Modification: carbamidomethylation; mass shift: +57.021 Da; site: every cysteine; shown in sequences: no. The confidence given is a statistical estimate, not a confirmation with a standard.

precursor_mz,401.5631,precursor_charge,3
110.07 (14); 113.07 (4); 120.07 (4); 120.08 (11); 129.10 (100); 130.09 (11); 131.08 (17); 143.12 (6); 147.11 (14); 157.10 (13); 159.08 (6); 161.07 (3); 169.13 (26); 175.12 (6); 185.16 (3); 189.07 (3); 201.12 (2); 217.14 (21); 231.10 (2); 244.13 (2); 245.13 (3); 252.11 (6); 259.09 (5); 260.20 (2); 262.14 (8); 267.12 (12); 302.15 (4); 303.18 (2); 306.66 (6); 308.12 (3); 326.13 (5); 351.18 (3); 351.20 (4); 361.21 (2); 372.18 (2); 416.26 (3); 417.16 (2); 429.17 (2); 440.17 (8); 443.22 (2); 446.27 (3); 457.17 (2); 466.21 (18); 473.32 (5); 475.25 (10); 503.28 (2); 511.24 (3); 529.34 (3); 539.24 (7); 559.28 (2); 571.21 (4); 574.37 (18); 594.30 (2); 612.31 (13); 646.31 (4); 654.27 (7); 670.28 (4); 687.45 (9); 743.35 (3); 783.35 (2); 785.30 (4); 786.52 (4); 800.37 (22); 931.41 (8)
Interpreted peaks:
147.11,y1+
473.32,y4+
574.37,y5+
687.45,y6+
786.52,y7+
159.08,b2+
417.16,b4+
129.10,y1-H2O+
130.09,y1-NH3+
131.08,a2+
Proposed sequence: SAEEVITAVRK (prob. 99%)
Mods: none | Explained intensity: 36% | Source protein: Dihydroorotate dehydrogenase (pyrD, A0A857DIQ3) | Residues: 148-158 | Order not fixed by the main ion series: S1-A2, A8-R10
Likely interfering peptide: GVIMGMHNVDK (3+), giving b2+ 157.10, y2+ 262.14, y3+ 361.21, y4+ 475.25, y5+ 612.31, y6+ 743.35, y7+ 800.37, y8+ 931.41

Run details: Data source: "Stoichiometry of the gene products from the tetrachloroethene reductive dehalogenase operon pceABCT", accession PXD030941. Derived from Dehalobacter restrictus. The protein sample was treated with trypsin for digestion. Acquired on Orbitrap Exploris 480 with HCD.